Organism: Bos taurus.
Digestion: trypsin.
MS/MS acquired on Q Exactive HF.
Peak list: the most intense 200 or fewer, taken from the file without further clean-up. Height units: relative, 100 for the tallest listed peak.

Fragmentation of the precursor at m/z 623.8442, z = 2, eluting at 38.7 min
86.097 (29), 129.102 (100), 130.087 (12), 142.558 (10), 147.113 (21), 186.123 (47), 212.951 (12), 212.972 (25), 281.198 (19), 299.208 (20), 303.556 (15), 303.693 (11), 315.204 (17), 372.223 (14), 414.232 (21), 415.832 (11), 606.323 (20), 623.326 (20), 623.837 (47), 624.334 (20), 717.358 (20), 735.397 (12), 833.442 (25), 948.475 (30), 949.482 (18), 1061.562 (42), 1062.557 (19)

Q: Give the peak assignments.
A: 86.097 [Imm-L/I]; 129.102 [y1-H2O]; 130.087 [y1-NH3]; 147.113 [y1]; 186.123 [b2]; 281.198 [b3-H2O]; 299.208 [b3]; 315.204 [y3]; 372.223 [y4]; 414.232 [b4]; 606.323 [y6]; 717.358 [y7-NH3]; 833.442 [y8]; 948.475 [y9]; 949.482 [y9 13C]; 1061.562 [y10]; 1062.557 [y10 13C]

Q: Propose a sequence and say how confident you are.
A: GKLDVQFSGPAK (confidence 0.99)

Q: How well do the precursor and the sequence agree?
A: The theoretical value, m/z 623.8431, yields a relative error of +1.7 ppm.

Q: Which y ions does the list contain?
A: y1, y3, y4, y6, y8, y9 and y10.